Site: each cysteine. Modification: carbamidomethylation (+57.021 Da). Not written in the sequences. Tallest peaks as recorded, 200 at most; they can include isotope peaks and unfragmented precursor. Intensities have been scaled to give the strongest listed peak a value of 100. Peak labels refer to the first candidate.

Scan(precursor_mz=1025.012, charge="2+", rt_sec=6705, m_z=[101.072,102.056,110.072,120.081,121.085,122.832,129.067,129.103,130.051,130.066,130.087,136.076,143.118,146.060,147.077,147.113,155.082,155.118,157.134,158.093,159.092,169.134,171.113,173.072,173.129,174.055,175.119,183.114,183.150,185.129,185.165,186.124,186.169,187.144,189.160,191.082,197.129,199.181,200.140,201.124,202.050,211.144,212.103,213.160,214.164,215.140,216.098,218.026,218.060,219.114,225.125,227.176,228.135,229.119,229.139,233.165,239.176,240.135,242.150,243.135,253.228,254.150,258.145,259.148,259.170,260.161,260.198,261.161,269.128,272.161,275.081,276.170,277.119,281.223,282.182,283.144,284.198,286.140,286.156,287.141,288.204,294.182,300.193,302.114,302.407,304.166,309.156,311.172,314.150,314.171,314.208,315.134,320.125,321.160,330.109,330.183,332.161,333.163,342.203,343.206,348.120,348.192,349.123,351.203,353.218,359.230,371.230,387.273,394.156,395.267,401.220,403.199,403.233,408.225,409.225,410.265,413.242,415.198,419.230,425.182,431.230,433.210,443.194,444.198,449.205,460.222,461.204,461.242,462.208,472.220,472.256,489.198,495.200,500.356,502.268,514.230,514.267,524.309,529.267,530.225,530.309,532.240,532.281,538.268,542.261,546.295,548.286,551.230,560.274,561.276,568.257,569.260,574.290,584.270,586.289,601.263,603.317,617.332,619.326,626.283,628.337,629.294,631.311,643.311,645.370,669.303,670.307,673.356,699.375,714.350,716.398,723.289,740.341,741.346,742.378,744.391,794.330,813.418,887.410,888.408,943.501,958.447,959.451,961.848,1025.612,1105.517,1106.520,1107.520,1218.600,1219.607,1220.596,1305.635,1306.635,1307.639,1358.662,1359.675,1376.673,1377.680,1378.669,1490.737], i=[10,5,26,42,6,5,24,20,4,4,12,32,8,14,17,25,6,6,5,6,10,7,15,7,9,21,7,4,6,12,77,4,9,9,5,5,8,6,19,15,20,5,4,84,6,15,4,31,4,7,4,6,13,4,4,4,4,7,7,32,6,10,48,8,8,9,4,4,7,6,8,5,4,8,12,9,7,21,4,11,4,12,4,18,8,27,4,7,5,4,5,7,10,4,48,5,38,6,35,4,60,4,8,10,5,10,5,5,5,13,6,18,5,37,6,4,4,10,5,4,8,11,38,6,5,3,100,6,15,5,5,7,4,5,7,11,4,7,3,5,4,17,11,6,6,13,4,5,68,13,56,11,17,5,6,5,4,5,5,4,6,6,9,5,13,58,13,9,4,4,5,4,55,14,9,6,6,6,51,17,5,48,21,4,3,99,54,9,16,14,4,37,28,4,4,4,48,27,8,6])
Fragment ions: 102.056 = imm(E), 120.081 = imm(F), 121.085 = imm(F) isotope, 129.103 = y1-H2O, 130.087 = y1-NH3, 147.113 = y1, 157.134 = int(IA-CO), 159.092 = imm(W), 173.129 = int(SI-CO), 183.114 = int(SI-H2O), 185.129 = int(IA), 185.165 = a2, 186.169 = a2 isotope, 201.124 = int(SI), 213.160 = b2, 214.164 = b2 isotope, 215.140 = int(LE-CO), 218.060 = int(CG), 219.114 = int(FA), 225.125 = int(LE-H2O), 233.165 = int(IF-CO), 243.135 = int(LE), 254.150 = int(IAS-H2O), 261.161 = int(IF), 272.161 = int(IAS), 275.081 = int(CGG), 276.170 = y2-H2O, 294.182 = y2, 304.166 = int(W[+31.9898]I-CO), 314.208 = a3, 320.125 = int(EW[+31.9898]-CO), 330.109 = int(EW[+31.9898]-H2O), 330.183 = int(SIF-H2O), 332.161 = int(W[+31.9898]I), 333.163 = int(W[+31.9898]I) isotope, 342.203 = b3, 343.206 = b3 isotope, 348.120 = int(EW[+31.9898]), 348.192 = int(SIF), 349.123 = int(EW[+31.9898]) isotope, 351.203 = y3, 403.199 = int(W[+31.9898]IA), 408.225 = y4, 409.225 = y4 isotope, 419.230 = int(ASIF), 443.194 = int(LEW[+31.9898]-H2O), 444.198 = int(LEW[+31.9898]-H2O) isotope, 461.204 = int(LEW[+31.9898]), 462.208 = int(LEW[+31.9898]) isotope, 532.240 = int(EW[+31.9898]IA), 532.281 = a4, 542.261 = b4-H2O, 551.230 = y5-NH3, 560.274 = b4, 561.276 = b4 isotope, 568.257 = y5, 569.260 = y5 isotope, 574.290 = int(LEW[+31.9898]I), 669.303 = y6, 670.307 = y6 isotope, 673.356 = b5, 716.398 = a6, 740.341 = y7, 741.346 = y7 isotope, 744.391 = b6, 813.418 = b7-H2O, 887.410 = y8, 888.408 = y8 isotope, 958.447 = y9, 959.451 = y9 isotope, 1105.517 = y10, 1106.520 = y10 isotope, 1107.520 = y10 2nd isotope, 1218.600 = y11, 1219.607 = y11 isotope, 1305.635 = y12, 1306.635 = y12 isotope, 1307.639 = y12 2nd isotope, 1358.662 = y13-H2O, 1359.675 = y13-H2O isotope, 1376.673 = y13, 1377.680 = y13 isotope
Top hit: VLEW[+31.9898]IASIFAFATCGGFK (confidence 90%)
Modifications: dioxidation on W4; Theoretical neutral mass: 2048.0077 Da; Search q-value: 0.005; Protein: Synaptophysin-like protein 1 (SYPL1, Q16563); Neutral mass: 2048.009 Da

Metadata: Sample species: Homo sapiens. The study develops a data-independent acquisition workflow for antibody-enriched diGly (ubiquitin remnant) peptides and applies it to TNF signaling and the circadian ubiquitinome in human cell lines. Digested with trypsin. Spectra were recorded on Q Exactive using HCD fragmentation.